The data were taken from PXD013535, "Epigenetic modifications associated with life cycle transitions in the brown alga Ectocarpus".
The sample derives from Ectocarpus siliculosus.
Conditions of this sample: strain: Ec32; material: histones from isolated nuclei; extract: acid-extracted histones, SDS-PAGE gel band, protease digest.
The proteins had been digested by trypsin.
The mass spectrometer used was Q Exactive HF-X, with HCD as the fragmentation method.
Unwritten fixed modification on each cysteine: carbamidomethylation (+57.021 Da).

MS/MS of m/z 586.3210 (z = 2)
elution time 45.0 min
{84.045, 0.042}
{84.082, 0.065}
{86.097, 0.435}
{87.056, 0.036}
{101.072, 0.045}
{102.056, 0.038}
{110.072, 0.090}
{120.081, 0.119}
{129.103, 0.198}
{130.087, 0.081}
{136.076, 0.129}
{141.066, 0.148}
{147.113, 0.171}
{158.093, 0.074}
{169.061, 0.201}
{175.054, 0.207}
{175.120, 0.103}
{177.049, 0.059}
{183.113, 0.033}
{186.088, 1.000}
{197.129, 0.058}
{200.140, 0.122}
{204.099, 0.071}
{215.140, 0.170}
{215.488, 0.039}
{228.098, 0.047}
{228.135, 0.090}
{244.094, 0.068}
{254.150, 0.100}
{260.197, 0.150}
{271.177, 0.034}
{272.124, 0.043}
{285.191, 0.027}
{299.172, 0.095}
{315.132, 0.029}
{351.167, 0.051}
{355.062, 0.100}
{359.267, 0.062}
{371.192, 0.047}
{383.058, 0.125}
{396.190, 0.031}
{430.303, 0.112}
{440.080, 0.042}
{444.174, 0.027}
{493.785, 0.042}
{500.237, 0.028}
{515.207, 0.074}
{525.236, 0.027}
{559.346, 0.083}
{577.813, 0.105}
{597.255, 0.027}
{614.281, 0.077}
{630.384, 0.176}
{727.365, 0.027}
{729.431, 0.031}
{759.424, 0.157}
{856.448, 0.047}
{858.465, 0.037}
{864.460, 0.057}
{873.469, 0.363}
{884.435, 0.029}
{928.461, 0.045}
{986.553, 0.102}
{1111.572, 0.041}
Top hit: ANINEAEAVIK
Estimated confidence: 0.99
PTMs: none; Chemical formula: C50H86N14O18; Calculated mass: 1170.6245 Da; Precursor error: +2.6 ppm; Intensity explained: 66%; Cleavages seen: 9 of 10; Protein match: Uncharacterized protein (Esi_0011_0154, D8LCQ4); Location: 387-397; Species: Ectocarpus siliculosus; Precursor neutral mass: 1170.627 Da; Order not shown by the fragments: A1-N2
Fragment matches: 147.113 (y1) | 260.197 (y2) | 359.267 (y3) | 430.303 (y4) | 559.346 (y5) | 630.384 (y6) | 759.424 (y7) | 873.469 (y8) | 986.553 (y9) | 493.785 (y9(2+)) | 186.088 (b2) | 299.172 (b3) | 129.103 (y1-H2O) | 130.087 (y1-NH3) | 856.448 (y8-NH3) | 169.061 (b2-NH3) | 396.190 (b4-NH3) | 525.236 (b5-NH3) | 158.093 (a2) | 271.177 (a3) | 577.813 (precursor-NH3(2+)) | 200.140 (NI-CO internal) | 228.135 (NI internal) | 244.094 (NE internal) | 272.124 (AEA internal) | 315.132 (NEA internal) | 371.192 (AEAV internal) | 444.174 (NEAE internal) | 84.045 (Imm-E-H2O) | 84.082 (Imm-K-NH3) | 86.097 (Imm-L/I) | 87.056 (Imm-N) | 102.056 (Imm-E)